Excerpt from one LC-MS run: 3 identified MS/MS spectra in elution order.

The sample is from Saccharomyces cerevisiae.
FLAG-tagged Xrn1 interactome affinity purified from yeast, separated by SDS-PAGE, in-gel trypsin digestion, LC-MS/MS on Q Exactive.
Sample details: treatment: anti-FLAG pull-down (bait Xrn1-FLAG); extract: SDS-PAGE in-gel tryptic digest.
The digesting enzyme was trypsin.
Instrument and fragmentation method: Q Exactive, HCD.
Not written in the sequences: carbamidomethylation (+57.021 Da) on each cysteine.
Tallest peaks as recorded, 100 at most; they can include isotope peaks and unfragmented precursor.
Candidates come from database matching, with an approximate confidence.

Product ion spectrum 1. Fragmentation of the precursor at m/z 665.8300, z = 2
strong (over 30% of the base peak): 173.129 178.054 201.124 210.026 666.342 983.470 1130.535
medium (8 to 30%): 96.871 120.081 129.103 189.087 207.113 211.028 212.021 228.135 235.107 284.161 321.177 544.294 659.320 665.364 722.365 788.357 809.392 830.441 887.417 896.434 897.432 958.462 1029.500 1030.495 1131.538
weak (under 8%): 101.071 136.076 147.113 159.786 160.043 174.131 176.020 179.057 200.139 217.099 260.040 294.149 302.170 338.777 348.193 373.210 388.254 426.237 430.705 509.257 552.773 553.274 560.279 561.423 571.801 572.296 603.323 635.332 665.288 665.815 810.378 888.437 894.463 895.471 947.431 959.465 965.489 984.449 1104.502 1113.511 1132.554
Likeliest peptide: TVFSSSSSNISSK, probability 99%
Fragment matches:
120.081,Imm-F
129.103,y1-H2O
147.113,y1
173.129,a2
174.131,a2 isotope
200.139,internal-NI-CO
201.124,b2
207.113,internal-FS-CO
217.099,internal-FS-H2O
228.135,internal-NI
235.107,internal-FS
321.177,y3
348.193,b3
635.332,y6
722.365,y7
809.392,y8
896.434,y9
897.432,y9 isotope
983.470,y10
1113.511,y11-NH3
1130.535,y11
1131.538,y11 isotope
Probably mixed in: TSIAAVEDHIM(ox)K/2 at m/z 665.84, with b2 189.087, y2 294.149, b3 302.170, b4 373.210, y4 544.294, y5 659.320, y6 788.357, y8 958.462, y9 1029.500

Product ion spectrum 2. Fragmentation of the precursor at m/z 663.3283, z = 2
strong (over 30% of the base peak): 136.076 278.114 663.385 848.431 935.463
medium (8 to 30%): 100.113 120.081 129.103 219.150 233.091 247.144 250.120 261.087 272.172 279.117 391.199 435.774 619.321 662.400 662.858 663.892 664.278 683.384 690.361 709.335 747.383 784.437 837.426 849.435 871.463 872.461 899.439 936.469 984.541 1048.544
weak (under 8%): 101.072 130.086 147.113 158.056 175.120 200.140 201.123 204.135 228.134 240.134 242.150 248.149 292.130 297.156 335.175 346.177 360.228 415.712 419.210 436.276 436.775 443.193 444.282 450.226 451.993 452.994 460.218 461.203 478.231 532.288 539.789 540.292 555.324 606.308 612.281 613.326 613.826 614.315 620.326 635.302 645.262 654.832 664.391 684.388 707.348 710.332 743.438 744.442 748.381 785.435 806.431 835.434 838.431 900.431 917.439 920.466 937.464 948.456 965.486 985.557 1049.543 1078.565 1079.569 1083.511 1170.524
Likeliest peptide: YNISTGASIM(ox)PR, probability 99%
Fragment matches:
136.076,Imm-Y
175.120,y1
200.140,internal-NI-CO
201.123,internal-IS
228.134,internal-NI
250.120,a2
261.087,b2-NH3
272.172,y2
278.114,b2
279.117,b2 isotope
391.199,b3
415.712,y8-H2O 2+
419.210,y3
460.218,b4-H2O
461.203,b4-NH3
478.231,b4
532.288,y4
555.324,y5-CH4SO
619.321,y5
620.326,y5 isotope
683.384,y7-CH4SO
684.388,y7-CH4SO isotope
690.361,y6
747.383,y7
748.381,y7 isotope
784.437,y8-CH4SO
785.435,y8-CH4SO isotope
848.431,y8
849.435,y8 isotope
871.463,y9-CH4SO
872.461,y9-CH4SO isotope
935.463,y9
936.469,y9 isotope
937.464,y9 2nd isotope
1048.544,y10
1049.543,y10 isotope
Probably mixed in: VFLQKPYNMGK/2 at m/z 662.86, with y1 147.113, y2 204.135, b2 247.144, y3 335.175, b3 360.228, y5 612.281, y6 709.335, y7 837.426, y8 965.486

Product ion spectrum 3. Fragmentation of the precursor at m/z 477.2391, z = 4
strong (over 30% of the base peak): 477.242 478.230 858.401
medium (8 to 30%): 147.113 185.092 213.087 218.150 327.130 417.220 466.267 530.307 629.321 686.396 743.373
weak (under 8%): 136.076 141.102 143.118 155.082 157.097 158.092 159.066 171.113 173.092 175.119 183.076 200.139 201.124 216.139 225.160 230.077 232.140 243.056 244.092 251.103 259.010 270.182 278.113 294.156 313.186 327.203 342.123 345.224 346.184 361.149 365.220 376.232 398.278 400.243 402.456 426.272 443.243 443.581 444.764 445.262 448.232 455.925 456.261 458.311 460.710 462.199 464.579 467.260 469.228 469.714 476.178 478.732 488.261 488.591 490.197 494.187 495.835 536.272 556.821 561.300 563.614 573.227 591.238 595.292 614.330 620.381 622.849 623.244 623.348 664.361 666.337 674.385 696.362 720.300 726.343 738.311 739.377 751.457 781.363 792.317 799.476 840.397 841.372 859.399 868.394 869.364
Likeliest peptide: EAENAM(ox)DQLHGVHLLGR, probability 90%
Fragment matches:
158.092,y1-NH3
173.092,a2
175.119,y1
183.076,b2-H2O
232.140,y2
345.224,y3
376.232,y7 2+
444.764,y8 2+
445.262,y8 2+ isotope
458.311,y4
464.579,y12 3+
488.261,y13 3+
488.591,y13 3+ isotope
556.821,y10-NH3 2+
614.330,y11-NH3 2+
622.849,y11 2+
623.348,y11 2+ isotope
696.362,y12 2+
751.457,y7
781.363,b14 2+